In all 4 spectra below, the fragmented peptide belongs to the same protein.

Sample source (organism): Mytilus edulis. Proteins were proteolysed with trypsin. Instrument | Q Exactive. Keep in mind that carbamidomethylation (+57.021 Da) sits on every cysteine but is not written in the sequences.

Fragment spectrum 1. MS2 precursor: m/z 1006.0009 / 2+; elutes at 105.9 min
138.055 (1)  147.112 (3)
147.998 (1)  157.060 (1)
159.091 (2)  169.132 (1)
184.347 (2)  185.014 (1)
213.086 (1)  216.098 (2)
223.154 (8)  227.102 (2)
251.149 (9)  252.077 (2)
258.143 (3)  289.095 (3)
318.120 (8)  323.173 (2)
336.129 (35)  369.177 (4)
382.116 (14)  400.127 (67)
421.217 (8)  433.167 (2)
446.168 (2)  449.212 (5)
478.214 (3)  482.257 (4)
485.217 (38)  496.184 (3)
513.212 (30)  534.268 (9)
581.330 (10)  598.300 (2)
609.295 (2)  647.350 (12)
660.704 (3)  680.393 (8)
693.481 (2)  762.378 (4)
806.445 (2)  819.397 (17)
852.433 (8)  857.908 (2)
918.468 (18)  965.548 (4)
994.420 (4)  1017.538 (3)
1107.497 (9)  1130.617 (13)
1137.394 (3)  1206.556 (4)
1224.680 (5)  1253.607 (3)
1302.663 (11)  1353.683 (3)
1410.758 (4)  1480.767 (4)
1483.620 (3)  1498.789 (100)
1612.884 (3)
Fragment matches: 147.112 [y_1 +K], 534.268 [y_4 +CQV], 647.350 [y_5 +I], 762.378 [y_6 +D], 819.397 [y_7 +G], 918.468 [y_8 +V], 1017.538 [y_9 +V], 1130.617 [y_10 +L], 1302.663 [y_12 +GD], 1498.789 [y_14 +PV], 806.445 [y_15++ +I], 400.127 [b_3 +DM(ox)H], 513.212 [b_4 +I], 1480.767 [y_14-H2O], 336.129 [b_3-CH4SO], 382.116 [b_3-H2O], 449.212 [b_4-CH4SO], 485.217 [a_4], 223.154 [internal HI-CO], 251.149 [internal HI], 289.095 [internal CQ], 369.177 [internal PVGD], 446.168 [internal GDIC], 482.257 [internal PVGDL], 581.330 [internal PVGDLV]
Sequence: DM(ox)HIPVGDLVVGDICQVK
Reliability: 99%

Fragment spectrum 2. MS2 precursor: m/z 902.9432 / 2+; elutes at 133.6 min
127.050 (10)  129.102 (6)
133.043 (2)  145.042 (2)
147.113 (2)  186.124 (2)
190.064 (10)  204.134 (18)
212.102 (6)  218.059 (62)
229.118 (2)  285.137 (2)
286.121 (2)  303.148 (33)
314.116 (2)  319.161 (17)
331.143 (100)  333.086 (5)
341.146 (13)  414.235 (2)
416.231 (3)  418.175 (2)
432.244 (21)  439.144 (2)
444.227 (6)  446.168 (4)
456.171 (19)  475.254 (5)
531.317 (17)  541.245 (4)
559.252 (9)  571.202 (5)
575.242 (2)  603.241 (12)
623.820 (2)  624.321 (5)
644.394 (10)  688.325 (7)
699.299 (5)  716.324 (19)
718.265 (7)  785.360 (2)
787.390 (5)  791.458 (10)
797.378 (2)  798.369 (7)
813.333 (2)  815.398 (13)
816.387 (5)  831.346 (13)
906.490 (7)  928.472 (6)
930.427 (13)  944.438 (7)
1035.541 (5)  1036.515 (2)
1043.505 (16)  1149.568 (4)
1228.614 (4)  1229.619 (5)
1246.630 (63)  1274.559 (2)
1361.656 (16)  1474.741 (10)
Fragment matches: 147.113 [y_1 +K], 204.134 [y_2 +G], 319.161 [y_3 +D], 432.244 [y_4 +I], 531.317 [y_5 +V], 644.394 [y_6 +L], 791.458 [y_7 +F], 906.490 [y_8 +D], 1035.541 [y_9 +E], 1149.568 [y_10 +N], 1246.630 [y_11 +P], 623.820 [y_11++], 1361.656 [y_12 +D], 1474.741 [y_13 +L], 218.059 [b_2 +CG], 331.143 [b_3 +I], 444.227 [b_4 +L], 559.252 [b_5 +D], 1274.559 [b_11], 129.102 [y_1-H2O], 186.124 [y_2-H2O], 414.235 [y_4-H2O], 1228.614 [y_11-H2O], 541.245 [b_5-H2O], 133.043 [a_1], 190.064 [a_2], 303.148 [a_3], 416.231 [a_4], 212.102 [internal PN], 229.118 [internal LD], 341.146 [internal PNE], 456.171 [internal DPNE], 475.254 [internal DFLV], 603.241 [internal PNEDF], 716.324 [internal PNEDFL], 1229.619 [y_11-H2O iso1]
Sequence: CGILDPNEDFLVIDGK
Reliability: 99%

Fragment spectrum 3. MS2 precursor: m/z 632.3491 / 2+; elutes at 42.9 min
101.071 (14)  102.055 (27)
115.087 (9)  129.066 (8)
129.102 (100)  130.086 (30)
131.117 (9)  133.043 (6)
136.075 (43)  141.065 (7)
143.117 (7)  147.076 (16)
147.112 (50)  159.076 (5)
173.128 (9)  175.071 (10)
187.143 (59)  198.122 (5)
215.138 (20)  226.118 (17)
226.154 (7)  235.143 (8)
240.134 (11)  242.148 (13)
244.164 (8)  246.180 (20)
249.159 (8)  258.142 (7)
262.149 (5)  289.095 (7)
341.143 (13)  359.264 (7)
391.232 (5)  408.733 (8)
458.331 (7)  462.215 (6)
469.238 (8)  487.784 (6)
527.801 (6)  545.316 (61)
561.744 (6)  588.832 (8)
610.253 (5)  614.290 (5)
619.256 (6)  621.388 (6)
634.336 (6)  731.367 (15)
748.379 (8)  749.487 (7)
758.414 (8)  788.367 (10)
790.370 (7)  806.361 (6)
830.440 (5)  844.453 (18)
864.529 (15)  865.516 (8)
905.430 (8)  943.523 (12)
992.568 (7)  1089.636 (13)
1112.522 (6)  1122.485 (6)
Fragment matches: 147.112 [y_1 +K], 246.180 [y_2 +V], 359.264 [y_3 +L], 458.331 [y_4 +V], 621.388 [y_5 +Y], 749.487 [y_6 +K], 992.568 [y_8 +QD], 1089.636 [y_9 +P], 545.316 [y_9++], 588.832 [y_10++ +S], 175.071 [b_2 +SS], 806.361 [b_7], 905.430 [b_8 +V], 129.102 [y_1-H2O], 130.086 [y_1-NH3], 487.784 [y_8-H2O++], 147.076 [a_2], 341.143 [internal PQD], 391.232 [internal KYV], 469.238 [internal PQDK], 731.367 [internal PQDKYV], 101.071 [immonium Q], 136.075 [immonium Y]
Sequence: SSPQDKYVLVK
Reliability: 99%

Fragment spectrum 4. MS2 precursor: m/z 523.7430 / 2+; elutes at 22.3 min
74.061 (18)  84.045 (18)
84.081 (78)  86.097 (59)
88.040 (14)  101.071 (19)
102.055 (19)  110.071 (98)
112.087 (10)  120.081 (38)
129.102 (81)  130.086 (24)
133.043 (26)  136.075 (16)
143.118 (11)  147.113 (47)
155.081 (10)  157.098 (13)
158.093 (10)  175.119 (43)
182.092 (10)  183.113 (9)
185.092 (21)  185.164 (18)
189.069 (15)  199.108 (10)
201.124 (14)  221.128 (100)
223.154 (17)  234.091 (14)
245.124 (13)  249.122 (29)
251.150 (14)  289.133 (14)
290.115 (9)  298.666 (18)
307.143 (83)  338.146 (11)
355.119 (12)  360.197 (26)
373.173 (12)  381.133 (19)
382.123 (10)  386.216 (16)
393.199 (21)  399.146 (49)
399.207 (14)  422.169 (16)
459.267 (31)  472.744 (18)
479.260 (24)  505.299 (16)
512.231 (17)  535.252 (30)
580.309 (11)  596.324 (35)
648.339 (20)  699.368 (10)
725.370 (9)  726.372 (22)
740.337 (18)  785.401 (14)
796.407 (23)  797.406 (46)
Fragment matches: 147.113 [y_1 +K], 307.143 [y_2 +C], 422.169 [y_3 +D], 535.252 [y_4 +L], 648.339 [y_5 +I], 785.401 [y_6 +H], 393.199 [y_6++], 399.146 [b_3 +CTH], 512.231 [b_4 +I], 740.337 [b_6 +LD], 129.102 [y_1-H2O], 130.086 [y_1-NH3], 289.133 [y_2-H2O], 290.115 [y_2-NH3], 381.133 [b_3-H2O], 133.043 [a_1], 234.091 [a_2], 479.260 [internal HILD], 74.061 [immonium T], 84.081 [immonium K-NH3], 86.097 [immonium L/I], 88.040 [immonium D], 110.071 [immonium H]
Sequence: CTHILDCK
Reliability: 99%

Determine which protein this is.
Calcium-transporting ATPase (MEDL_42042, A0A8S3TCB2).

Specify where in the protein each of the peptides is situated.
DMHIPVGDLVVGDICQVK (187-204), CTHILDCK (619-626), CGILDPNEDFLVIDGK (740-755), SSPQDKYVLVK (786-796).

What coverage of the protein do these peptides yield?
The covered part amounts to 53 of 972 residues (5%).